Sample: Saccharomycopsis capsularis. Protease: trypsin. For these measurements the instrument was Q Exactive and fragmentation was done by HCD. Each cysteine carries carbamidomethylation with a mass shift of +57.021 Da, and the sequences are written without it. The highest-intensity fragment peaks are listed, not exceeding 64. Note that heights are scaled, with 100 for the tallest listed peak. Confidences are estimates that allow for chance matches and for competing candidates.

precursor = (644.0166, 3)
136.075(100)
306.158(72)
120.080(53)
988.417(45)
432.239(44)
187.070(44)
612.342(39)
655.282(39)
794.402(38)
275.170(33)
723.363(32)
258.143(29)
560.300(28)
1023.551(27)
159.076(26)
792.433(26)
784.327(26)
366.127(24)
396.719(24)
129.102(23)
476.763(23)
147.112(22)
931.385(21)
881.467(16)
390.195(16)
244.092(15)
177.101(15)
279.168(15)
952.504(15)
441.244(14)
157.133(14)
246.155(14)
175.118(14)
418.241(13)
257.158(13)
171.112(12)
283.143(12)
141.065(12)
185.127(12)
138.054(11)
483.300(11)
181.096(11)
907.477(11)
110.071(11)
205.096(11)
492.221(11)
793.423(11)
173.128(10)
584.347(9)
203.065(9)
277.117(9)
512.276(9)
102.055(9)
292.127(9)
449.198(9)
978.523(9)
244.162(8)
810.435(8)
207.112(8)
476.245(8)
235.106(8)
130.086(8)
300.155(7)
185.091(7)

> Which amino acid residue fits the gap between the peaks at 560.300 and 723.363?
The gap equals 163.063 and corresponds to tyrosine (Y), which has a residue mass of 163.063.

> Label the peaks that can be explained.
- y1 +K, 147.11
- y2 +Q, 275.17
- y3 +D, 390.20
- y5 +GL, 560.30
- y6 +Y, 723.36
- y7 +A, 794.40
- y8 +I, 907.48
- y9 +A, 978.52
- b4, 483.30
- b5 +E, 612.34
- b7 +PT, 810.44
- b8 +A, 881.47
- b8 2+, 441.24
- b9 +A, 952.50
- b9 2+, 476.76
- b10 +A, 1023.55
- b10 2+, 512.28
- y1-H2O, 129.10
- y1-NH3, 130.09
- y2-H2O, 257.16
- y2-NH3, 258.14
- b7-H2O, 792.43
- b7-NH3, 793.42
- b7-H2O 2+, 396.72
- b8-H2O 2+, 432.24
- a5, 584.35
- internal-AI-CO, 157.13
- internal-GL, 171.11
- internal-AI, 185.13
- internal-AY-CO, 207.11
- internal-AY, 235.11
- internal-NE, 244.09
- internal-AYG, 292.13
- internal-YGLD, 449.20
- imm E, 102.06
- imm Y, 136.08

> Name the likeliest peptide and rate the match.
RIVNEPTAAAIAYGLDQK - 99%

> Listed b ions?
b4, b5, b7, b8, b9 and b10.